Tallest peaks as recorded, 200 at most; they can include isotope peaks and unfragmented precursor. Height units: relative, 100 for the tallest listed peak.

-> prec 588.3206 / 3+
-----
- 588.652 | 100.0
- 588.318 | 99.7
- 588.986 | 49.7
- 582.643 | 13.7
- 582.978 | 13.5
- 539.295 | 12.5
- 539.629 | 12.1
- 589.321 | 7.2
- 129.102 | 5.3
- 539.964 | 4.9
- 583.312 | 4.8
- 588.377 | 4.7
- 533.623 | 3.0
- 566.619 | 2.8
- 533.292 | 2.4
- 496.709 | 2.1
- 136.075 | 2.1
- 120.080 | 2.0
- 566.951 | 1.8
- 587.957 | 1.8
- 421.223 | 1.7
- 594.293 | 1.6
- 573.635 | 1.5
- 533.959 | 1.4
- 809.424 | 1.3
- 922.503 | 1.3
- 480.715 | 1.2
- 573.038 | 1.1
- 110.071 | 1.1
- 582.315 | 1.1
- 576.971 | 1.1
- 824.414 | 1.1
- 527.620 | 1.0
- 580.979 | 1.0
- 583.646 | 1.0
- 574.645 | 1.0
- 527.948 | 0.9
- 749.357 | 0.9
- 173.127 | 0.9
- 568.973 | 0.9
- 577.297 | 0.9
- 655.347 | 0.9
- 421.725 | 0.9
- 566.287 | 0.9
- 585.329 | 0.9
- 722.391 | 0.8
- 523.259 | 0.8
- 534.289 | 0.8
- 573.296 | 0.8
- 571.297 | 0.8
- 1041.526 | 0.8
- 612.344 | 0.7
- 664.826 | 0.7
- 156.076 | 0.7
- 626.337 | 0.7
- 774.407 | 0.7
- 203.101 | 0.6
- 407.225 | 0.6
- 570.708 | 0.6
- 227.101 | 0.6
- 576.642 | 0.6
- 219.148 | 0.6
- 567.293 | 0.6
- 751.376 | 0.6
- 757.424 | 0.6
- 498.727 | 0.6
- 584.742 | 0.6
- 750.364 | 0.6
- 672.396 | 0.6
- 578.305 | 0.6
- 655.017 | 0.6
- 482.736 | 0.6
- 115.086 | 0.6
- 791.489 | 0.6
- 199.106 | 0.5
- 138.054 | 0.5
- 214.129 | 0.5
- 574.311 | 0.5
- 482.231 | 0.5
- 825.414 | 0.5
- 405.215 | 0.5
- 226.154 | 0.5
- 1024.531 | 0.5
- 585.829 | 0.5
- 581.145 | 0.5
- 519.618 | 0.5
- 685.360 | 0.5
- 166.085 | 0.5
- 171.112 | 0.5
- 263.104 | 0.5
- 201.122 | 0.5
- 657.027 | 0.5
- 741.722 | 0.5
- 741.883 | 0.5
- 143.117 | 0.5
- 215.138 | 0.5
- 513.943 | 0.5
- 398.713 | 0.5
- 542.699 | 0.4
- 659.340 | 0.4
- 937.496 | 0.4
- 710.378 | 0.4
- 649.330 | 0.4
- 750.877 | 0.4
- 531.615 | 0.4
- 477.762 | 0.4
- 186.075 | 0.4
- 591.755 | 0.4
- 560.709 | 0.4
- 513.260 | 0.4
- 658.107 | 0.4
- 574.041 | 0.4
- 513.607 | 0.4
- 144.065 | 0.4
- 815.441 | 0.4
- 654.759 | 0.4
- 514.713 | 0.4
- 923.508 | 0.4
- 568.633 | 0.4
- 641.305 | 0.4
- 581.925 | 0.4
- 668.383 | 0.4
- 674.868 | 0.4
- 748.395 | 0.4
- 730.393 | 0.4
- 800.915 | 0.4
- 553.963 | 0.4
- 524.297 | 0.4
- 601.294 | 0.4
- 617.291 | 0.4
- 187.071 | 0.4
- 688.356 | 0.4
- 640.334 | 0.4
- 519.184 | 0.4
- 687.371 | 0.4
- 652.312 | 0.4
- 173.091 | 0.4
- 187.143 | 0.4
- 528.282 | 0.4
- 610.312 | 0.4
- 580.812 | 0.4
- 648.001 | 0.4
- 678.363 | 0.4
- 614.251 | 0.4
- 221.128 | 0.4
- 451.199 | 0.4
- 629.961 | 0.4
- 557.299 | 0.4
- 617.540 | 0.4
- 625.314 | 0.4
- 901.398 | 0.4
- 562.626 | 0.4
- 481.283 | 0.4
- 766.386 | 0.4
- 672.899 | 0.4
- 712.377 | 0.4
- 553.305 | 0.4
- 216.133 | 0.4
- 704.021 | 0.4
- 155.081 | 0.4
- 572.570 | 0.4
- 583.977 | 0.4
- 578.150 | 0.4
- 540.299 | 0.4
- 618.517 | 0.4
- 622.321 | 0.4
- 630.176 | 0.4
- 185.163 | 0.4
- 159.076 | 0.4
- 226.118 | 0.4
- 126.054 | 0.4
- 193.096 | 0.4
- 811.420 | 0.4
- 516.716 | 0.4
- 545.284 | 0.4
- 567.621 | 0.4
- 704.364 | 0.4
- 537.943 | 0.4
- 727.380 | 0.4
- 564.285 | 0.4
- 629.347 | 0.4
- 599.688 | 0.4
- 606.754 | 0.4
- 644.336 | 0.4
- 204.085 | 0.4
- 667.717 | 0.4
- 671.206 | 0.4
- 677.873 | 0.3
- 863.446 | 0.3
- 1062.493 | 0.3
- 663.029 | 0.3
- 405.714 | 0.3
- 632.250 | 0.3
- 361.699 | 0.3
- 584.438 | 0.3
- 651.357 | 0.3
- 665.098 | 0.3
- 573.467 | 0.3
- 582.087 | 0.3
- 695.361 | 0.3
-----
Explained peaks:
588.65 precursor+++ 13C
588.32 precursor+++
588.99 precursor+++ 13C2
582.64 precursor-NH3+++
582.98 precursor-NH3+++ 13C
589.32 precursor+++ 13C3
583.31 precursor-NH3+++ 13C2
120.08 imm F
421.22 b6++
594.29 y5+
809.42 y7+
922.50 y8+
582.32 precursor-H2O+++
824.41 b6-NH3+
583.65 precursor-NH3+++ 13C3
421.73 b6++ 13C
585.33 b9++
722.39 y6+
523.26 y4+
571.30 int(RVWE)
214.13 b3++
825.41 b6-NH3+ 13C
405.22 y7++
1024.53 b8-NH3+
585.83 b9++ 13C
166.09 y1+
937.50 b7-NH3+
477.76 b7++
923.51 y8+ 13C
528.28 int(VWEL)
610.31 y10-H2O++
712.38 b12-H2O++
677.87 b11++
405.71 y7++ 13C
361.70 y6++
Top candidate: NRRVWELSKANSRF (prob. 99%)
Modified residues: none | Molecular formula: C77H123N27O21 | Theoretical neutral mass: 1761.9387 Da | Error: +0.7 ppm | Backbone bonds with an ion: 8 of 13 | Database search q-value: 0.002 | Source protein: Antithrombin-III (SERPINC1, P01008) | Protein positions: 77-90 | Protein's organism: Homo sapiens | Measured neutral mass: 1761.940 Da | Stretches of unproven order: N1-R3, V4-E6, S12-R13

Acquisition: The sample material stems from Homo sapiens. Recorded for this sample: material: tumor tissue; clinical group: clear cell renal cell carcinoma; extract: HLA class II peptides (Tü39 and L243 immunoprecipitation). No digest: the peptides were measured without adding a protease. Fragmentation was carried out by HCD, with LTQ Orbitrap as the instrument.